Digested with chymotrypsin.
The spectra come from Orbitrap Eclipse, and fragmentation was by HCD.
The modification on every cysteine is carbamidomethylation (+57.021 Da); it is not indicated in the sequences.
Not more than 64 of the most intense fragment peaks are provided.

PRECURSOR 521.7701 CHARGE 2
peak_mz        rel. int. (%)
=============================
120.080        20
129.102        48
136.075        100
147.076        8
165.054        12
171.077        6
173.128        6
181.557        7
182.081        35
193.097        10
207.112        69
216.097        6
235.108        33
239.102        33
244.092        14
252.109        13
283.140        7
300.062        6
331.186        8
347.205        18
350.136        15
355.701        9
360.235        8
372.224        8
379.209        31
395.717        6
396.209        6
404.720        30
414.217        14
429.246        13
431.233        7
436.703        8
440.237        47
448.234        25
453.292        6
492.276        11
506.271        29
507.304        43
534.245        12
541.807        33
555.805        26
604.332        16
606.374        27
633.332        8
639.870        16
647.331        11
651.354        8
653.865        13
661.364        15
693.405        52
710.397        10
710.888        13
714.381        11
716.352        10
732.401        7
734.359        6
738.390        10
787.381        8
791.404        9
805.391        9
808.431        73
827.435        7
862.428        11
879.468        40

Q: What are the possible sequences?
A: YADSVKGRF
Probability correct: 0.99

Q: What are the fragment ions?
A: 120.080: immonium F; 136.075: immonium Y; 207.112: a2; 235.108: b2; 347.205: y6^2+; 350.136: b3; 372.224: internal-SVKG; 379.209: y3; 395.717: y7-18^2+; 396.209: y7-17^2+; 404.720: y7^2+; 431.233: y8-18^2+; 440.237: y8^2+; 507.304: y4; 606.374: y5; 693.405: y6; 791.404: y7-17; 808.431: y7; 879.468: y8

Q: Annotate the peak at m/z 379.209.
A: For m/z 379.209, the assignment is y3: the last 3 residues (GRF), charge 1+.

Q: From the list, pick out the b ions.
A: b2 and b3.